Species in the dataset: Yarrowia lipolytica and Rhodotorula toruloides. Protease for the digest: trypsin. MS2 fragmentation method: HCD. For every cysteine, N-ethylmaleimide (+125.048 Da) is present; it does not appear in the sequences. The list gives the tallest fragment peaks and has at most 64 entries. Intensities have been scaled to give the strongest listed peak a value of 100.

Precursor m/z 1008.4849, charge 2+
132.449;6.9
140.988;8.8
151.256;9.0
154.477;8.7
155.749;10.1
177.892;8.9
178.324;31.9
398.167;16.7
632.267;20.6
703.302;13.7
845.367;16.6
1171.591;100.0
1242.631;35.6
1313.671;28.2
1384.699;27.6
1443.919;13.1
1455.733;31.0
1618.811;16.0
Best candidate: NPDAYAAAAPVAAAGGAAEETK - 90%
Mods: none
Cleavages seen: 6 of 21
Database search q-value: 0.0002
Measured neutral mass: 2014.955 Da
Termini: one end was not made by the enzyme
Order not shown by the fragments: N1-A4, P10-K22
Fragment ions: y13+ = 1171.591, y14+ = 1242.631, y15+ = 1313.671, y16+ = 1384.699, y17+ = 1455.733, y18+ = 1618.811, b4+ = 398.167, b6+ = 632.267, b7+ = 703.302, b9+ = 845.367